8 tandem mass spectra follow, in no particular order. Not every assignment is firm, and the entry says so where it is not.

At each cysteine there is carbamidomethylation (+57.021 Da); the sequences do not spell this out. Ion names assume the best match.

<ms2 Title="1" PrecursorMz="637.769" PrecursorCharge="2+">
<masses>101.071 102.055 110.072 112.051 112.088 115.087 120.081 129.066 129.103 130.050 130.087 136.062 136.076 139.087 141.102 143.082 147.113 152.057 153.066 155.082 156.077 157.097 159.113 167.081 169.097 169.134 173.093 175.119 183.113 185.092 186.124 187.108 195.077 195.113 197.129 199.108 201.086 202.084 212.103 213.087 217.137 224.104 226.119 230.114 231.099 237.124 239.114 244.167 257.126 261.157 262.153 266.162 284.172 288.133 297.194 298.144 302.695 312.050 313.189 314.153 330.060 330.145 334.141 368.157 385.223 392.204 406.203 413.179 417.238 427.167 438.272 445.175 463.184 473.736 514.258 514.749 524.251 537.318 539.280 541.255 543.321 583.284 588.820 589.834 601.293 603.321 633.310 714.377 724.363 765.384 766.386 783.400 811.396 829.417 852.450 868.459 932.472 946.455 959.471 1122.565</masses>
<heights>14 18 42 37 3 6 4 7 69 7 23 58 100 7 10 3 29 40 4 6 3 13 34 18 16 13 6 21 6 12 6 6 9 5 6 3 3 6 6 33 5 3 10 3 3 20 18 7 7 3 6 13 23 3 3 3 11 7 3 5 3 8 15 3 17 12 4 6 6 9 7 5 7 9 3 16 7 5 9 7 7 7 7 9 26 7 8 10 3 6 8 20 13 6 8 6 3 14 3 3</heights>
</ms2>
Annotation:
ion	m/z
a_1	102.06
imm. H	110.07
y_1-H2O	129.10
b_1	130.05
y_1-NH3	130.09
imm. Y	136.08
y_1	147.11
b_2-H2O	213.09
b_2	231.10
y_2-H2O	266.16
y_2	284.17
internal ETH	368.16
y_3	385.22
y_7-H3PO4++	392.20
b_4-H3PO4	463.18
y_8-H3PO4++	473.74
y_4	514.26
y_9-H3PO4++	524.25
y_5-H2O	583.28
y_5	601.29
y_6	714.38
y_7-H3PO4	783.40
y_8-H3PO4	946.46
Proposed sequence: [+42.0106]-STYS[+79.9663]LSETHK
Conf.: 0.99
Mods: acetylation on the N-terminus and phosphorylation on S4; Calculated mass: 1273.5228 Da; Cleavages seen: 8 of 9

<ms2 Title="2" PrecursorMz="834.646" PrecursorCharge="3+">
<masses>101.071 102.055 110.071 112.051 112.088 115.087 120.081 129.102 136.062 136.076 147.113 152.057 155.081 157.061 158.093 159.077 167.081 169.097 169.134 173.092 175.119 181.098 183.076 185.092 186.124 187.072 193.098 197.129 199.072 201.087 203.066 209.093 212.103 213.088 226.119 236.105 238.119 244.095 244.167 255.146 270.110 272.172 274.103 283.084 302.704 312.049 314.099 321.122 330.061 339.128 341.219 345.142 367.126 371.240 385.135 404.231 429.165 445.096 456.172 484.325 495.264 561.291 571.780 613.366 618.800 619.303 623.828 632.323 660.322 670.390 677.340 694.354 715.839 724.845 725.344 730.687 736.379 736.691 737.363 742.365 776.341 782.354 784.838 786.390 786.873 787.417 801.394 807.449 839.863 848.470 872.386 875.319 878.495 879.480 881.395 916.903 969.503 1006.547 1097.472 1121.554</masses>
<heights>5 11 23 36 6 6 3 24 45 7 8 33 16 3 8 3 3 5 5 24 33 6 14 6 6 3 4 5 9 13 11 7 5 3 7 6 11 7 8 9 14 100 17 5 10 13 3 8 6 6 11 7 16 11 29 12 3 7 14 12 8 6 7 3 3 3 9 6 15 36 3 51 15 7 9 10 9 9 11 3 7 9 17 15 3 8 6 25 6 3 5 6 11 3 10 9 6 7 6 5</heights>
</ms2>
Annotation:
ion	m/z
imm. Q	101.07
a_1	102.06
imm. H	110.07
imm. R-NH3	112.09
y_1-NH3	158.09
internal AS	159.08
internal VP-CO	169.13
a_2	173.09
y_1	175.12
b_2-H2O	183.08
y_3++	186.12
internal DA	187.07
internal VP	197.13
b_2	201.09
internal SD	203.07
internal DQ	244.10
y_2-NH3	255.15
b_3-H2O	270.11
y_2	272.17
internal ASD	274.10
internal ASDA	345.14
y_3	371.24
b_4-H2O	385.14
y_7++	404.23
b_5-H2O	456.17
y_4	484.33
y_9-NH3++	495.26
y_10++	561.29
y_5	613.37
y_11++	618.80
y_11++ 13C	619.30
y_12-H3PO4++	660.32
y_6	670.39
y_13-H3PO4++	724.85
y_13-H3PO4++ 13C	725.34
y_14-H3PO4++	782.35
y_7	807.45
y_15-H3PO4++	839.86
y_8	878.50
y_9	1006.55
Proposed sequence: EASDAAT[+79.9663]DDET[+79.9663]DDQAHGELVPR
Conf.: 0.75
Next best: EAS[+79.9663]DAATDDET[+79.9663]DDQAHGELVPR (confidence 0.20)

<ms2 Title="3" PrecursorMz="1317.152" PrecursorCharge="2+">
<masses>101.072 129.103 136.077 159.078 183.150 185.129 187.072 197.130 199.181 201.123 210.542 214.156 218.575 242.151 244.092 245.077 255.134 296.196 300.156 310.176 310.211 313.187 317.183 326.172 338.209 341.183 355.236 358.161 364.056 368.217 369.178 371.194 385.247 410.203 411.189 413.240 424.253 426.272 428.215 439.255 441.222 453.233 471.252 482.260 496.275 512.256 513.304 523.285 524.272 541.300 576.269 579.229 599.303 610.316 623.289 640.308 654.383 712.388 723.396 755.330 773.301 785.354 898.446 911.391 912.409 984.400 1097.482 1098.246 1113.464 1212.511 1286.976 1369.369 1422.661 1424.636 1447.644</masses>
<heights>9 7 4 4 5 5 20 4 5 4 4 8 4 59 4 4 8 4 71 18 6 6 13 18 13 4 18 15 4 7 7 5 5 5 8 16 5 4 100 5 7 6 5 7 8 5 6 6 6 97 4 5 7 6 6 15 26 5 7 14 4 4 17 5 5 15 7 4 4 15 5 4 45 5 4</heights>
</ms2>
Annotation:
ion	m/z
imm. Q	101.07
y_1-H2O	129.10
imm. Y	136.08
a_2	159.08
internal AL	185.13
b_2	187.07
internal IS	201.12
internal LQ-CO	214.16
internal LQ	242.15
internal DQ	244.09
internal ED	245.08
b_3	300.16
y_2	310.18
internal ALQ	313.19
internal PID	326.17
internal LQI	355.24
internal IED	358.16
b_4-H2O	410.20
b_4-NH3	411.19
internal ALQI	426.27
b_4	428.22
internal LPID	439.26
y_3	441.22
y_4	512.26
a_5	513.30
b_5-H2O	523.29
b_5-NH3	524.27
b_5	541.30
y_5-NH3	623.29
y_5	640.31
b_6	654.38
y_6	755.33
b_8	898.45
y_8	984.40
y_9	1097.48
y_10	1212.51
y_12	1422.66
Proposed sequence: DALQIIEDISLPIDINDDQAMYK
Conf.: 0.99
Mods: none; Calculated mass: 2632.2942 Da; Cleavages seen: 15 of 22

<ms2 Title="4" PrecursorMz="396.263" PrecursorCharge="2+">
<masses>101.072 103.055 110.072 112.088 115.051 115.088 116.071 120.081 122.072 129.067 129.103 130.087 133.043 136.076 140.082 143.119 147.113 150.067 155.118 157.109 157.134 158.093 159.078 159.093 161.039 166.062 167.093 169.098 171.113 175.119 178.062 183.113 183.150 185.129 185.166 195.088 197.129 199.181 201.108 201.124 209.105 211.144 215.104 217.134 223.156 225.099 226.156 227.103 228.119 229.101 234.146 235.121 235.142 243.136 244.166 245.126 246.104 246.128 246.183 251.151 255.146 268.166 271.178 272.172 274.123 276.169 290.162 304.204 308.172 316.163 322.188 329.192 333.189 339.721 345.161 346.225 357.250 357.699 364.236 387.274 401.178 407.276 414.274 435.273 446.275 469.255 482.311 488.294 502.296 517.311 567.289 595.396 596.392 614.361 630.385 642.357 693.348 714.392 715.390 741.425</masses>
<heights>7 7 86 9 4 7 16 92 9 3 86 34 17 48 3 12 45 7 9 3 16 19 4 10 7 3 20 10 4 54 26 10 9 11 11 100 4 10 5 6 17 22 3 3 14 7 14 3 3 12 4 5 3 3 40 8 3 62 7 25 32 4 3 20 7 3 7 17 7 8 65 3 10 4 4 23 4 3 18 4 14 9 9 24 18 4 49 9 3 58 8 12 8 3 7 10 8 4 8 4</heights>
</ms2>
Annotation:
ion	m/z
imm. H	110.07
y_1-H2O	129.10
y_1-NH3	130.09
y_1	147.11
a_2	157.13
b_2	185.13
y_2-H2O	226.16
y_2	244.17
y_5++	304.20
b_3	322.19
y_6++	339.72
y_3	357.25
internal HLI	364.24
a_4	407.28
b_4	435.27
Proposed sequence: LAHLIPK
Conf.: 0.90
Mods: none; Calculated mass: 790.5065 Da; Cleavages seen: 6 of 6

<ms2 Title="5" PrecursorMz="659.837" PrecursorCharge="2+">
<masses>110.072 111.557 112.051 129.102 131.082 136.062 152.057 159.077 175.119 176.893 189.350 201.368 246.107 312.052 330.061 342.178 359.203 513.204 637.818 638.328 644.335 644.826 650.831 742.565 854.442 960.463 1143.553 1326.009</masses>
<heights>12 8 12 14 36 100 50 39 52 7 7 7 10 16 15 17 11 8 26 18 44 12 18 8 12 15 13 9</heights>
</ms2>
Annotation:
ion	m/z
a_2	131.08
b_2	159.08
y_1	175.12
b_3	246.11
y_3-NH3	342.18
y_3	359.20
y_6	644.34
parent-H2O++	650.83
y_8-NH3	854.44
b_10	960.46
y_11-NH3	1143.55
Proposed sequence: SASTTARPSTPSR
Conf.: 0.90
Mods: none; Calculated mass: 1317.6637 Da; Cleavages seen: 5 of 12

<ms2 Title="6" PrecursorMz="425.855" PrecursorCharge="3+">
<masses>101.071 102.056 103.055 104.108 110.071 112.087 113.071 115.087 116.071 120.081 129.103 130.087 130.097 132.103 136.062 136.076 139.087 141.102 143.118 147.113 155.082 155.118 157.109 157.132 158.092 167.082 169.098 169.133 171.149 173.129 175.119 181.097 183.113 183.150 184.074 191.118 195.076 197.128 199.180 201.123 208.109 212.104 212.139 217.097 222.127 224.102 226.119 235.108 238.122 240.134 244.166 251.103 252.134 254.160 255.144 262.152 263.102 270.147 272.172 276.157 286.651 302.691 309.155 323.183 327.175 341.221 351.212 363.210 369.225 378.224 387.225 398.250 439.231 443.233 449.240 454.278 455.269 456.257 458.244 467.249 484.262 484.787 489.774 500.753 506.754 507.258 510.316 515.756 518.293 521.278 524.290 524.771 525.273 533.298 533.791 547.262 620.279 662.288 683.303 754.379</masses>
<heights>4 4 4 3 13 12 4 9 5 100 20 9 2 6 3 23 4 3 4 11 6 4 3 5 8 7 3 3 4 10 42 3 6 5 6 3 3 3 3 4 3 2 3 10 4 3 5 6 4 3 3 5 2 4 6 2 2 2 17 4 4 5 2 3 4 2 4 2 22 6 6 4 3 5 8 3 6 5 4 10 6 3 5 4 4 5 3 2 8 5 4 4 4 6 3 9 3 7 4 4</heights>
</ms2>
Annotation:
ion	m/z
imm. R-NH3	112.09
imm. F	120.08
y_1-H2O	157.11
y_1-NH3	158.09
y_1	175.12
y_2-H2O	254.16
y_2-NH3	255.14
y_2	272.17
y_3-H2O	351.21
y_3	369.23
b_6-H3PO4	662.29
y_5	683.30
Proposed sequence: KPSLS[+79.9663]S[+79.9663]FPPR
Conf.: 0.60
Next best: KPS[+79.9663]LSS[+79.9663]FPPR (confidence 0.20); KPS[+79.9663]LS[+79.9663]SFPPR (confidence 0.15)

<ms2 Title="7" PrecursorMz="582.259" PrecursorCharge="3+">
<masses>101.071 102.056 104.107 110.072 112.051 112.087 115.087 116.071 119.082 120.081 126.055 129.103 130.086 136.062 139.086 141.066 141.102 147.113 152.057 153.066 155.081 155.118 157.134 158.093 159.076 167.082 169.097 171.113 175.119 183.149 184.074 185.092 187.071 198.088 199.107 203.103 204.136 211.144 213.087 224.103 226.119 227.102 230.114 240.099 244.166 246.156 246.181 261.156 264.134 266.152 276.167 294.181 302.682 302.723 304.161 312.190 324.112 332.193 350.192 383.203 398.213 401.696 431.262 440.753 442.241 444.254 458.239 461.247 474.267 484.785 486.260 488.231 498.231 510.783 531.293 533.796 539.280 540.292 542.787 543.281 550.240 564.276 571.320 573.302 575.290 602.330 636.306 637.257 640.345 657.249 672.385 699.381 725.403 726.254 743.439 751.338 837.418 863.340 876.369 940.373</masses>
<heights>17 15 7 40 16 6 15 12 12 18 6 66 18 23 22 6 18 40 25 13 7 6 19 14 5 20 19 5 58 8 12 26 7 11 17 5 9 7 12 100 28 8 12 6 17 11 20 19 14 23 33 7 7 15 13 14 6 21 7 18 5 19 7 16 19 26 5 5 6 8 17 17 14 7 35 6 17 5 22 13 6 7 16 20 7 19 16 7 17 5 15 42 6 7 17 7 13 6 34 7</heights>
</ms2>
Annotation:
ion	m/z
imm. R-NH3	112.09
imm. F	120.08
y_1-NH3	158.09
y_1	175.12
y_2	246.16
y_5++	266.15
y_7++	350.19
y_8-H2O++	398.21
y_4	444.25
b_4-H3PO4	488.23
y_5	531.29
y_6	602.33
b_5	657.25
y_7	699.38
b_6-H2O	726.25
Proposed sequence: RDS[+79.9663]FASSTNPASPTAR
Conf.: 0.55
Next best: RDSFASST[+79.9663]NPASPTAR (confidence 0.25); RDSFAS[+79.9663]STNPASPTAR (confidence 0.10); RDSFASS[+79.9663]TNPASPTAR (confidence 0.05)

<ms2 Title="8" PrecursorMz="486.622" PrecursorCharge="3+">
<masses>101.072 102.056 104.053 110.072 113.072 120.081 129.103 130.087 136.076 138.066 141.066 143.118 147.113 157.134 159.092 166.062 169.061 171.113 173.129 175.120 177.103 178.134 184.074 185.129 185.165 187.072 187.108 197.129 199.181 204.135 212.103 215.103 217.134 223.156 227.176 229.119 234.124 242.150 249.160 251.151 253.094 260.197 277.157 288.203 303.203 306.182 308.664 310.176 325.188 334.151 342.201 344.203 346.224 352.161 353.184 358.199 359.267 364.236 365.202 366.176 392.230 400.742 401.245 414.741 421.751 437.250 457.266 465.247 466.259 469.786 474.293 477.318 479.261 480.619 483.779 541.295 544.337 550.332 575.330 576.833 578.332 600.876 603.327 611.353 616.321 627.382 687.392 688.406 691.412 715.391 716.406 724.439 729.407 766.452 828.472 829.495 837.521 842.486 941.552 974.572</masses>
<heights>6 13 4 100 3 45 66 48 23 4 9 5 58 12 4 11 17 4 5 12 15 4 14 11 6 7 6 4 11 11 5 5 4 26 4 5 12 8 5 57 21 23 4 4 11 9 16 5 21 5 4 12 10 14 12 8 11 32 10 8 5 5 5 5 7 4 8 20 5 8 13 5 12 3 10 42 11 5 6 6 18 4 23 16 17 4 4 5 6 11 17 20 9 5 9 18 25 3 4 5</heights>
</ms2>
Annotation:
ion	m/z
a_1	102.06
imm. H	110.07
y_1-H2O	129.10
y_1-NH3	130.09
y_1	147.11
b_2-H2O	169.06
b_2	187.07
internal GAL	242.15
y_2	260.20
y_5++	306.18
internal HDV	352.16
b_4-H2O	353.18
y_3	359.27
internal LLH	364.24
internal LHD	366.18
y_4-NH3	457.27
internal LHDV	465.25
y_4	474.29
internal LLHL	477.32
internal LLHD	479.26
parent-H2O+++	480.62
b_9-H2O++	483.78
b_10-H2O++	541.30
y_9++	544.34
y_10++	600.88
b_6-H2O	603.33
y_5	611.35
b_7-H2O	716.41
y_6	724.44
b_8-H2O	829.50
y_7	837.52
y_8	974.57
Proposed sequence: EGALLHLLHDVIK
Conf.: 0.99
Mods: none; Calculated mass: 1456.8402 Da; Cleavages seen: 11 of 12

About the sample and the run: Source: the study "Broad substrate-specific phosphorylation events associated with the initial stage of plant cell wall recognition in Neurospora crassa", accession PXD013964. Material from Neurospora crassa was analysed. The proteins had been digested by trypsin. The mass spectrometer used for acquisition was Q Exactive.